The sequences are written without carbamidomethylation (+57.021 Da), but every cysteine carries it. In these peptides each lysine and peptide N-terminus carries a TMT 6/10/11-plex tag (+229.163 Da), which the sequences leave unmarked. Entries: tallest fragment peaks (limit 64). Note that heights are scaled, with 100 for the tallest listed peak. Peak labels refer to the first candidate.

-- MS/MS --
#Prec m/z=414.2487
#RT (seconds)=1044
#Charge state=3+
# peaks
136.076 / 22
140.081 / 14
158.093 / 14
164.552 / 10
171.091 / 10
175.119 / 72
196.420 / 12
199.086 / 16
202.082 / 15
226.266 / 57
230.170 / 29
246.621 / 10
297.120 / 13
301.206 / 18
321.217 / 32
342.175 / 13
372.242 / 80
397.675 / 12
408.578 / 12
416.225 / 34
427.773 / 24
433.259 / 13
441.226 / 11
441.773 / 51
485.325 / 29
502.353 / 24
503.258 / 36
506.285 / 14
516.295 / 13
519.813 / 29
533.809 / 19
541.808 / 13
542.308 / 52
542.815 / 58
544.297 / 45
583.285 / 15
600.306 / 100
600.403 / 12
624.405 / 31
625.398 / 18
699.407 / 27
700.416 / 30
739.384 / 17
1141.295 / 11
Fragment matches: 158.09 y1-NH3, 175.12 y1, 230.17 tag ion, 301.21 b1, 321.22 b4++, 342.18 y3-NH3, 372.24 b2, 408.58 precursor-NH3+++, 416.23 y4, 433.26 b7-NH3++, 441.77 b7++, 485.33 b3, 503.26 y5, 533.81 b9++, 583.29 y6-NH3, 600.31 y6, 624.41 b4-NH3, 739.38 y7-NH3
Proposed peptide: AALRPSGPSR 0.99
Modified residues: only the fixed ones | Chemical formula: C50[13C]4H94N17[15N]O15 | Matched intensity: 52% | Bond coverage: 8 of 9 | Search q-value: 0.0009 | Observed mass: 1239.724 Da | Order taken from the database: P8-S9

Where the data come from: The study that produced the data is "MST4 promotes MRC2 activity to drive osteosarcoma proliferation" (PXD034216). Taxonomy: Homo sapiens. Recorded for this sample: strain: SaOS-2; material: osteosarcoma cells; tmt mix: MST4 overexpression and empty vector control, three replicates each. The sample was digested using trypsin. Peptides were fragmented with HCD and the spectra were recorded on Orbitrap Fusion.